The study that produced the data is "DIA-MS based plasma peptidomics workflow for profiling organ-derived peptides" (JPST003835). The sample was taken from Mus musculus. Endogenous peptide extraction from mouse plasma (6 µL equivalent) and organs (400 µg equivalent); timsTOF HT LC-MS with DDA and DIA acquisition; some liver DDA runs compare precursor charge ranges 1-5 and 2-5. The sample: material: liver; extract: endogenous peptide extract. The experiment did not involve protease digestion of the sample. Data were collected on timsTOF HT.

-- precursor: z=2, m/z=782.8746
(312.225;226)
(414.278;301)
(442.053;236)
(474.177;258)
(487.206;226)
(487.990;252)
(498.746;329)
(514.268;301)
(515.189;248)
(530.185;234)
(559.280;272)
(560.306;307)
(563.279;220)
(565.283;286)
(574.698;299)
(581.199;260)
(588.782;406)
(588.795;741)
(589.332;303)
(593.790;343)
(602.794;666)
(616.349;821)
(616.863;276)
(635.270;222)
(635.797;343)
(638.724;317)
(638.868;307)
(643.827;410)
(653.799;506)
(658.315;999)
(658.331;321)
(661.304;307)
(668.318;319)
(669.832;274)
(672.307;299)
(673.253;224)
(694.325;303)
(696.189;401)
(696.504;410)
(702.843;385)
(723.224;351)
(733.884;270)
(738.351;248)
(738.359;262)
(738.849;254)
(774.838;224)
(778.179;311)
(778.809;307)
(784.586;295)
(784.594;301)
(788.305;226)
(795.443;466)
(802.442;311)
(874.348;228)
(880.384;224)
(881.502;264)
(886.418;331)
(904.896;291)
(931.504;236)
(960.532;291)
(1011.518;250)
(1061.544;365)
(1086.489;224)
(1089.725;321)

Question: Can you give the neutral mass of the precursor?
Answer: Using (m/z − 1.00728) × 2, the mass is 1563.735 Da.

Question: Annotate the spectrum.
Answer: 589.332 -> b5, 802.442 -> b7 +VN, 559.280 -> b10++ +EEG, 602.794 -> b11++ +S, 738.351 -> b14++ +EAA, 593.790 -> b11-H2O++, 658.315 -> b12-H2O++, 694.325 -> b13-NH3++, 738.849 -> b14++ 13C

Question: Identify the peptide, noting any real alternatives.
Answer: KAFLEVNEEGSEAAA (prob. 90%)

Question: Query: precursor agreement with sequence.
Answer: Error -4.5 ppm vs. calculated m/z 782.8781.

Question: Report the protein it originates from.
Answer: Antithrombin-III (Serpinc1, P32261), residues 403 to 417 (other genes whose proteins hold it: 1).

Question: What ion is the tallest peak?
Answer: m/z: 658.315 | Ion: b12-H2O++ | Description: the first 12 residues (KAFLEVNEEGSE), charge 2+ after loss of water

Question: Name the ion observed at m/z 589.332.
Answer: For m/z 589.332, the assignment is b5: the first 5 residues (KAFLE), charge 1+.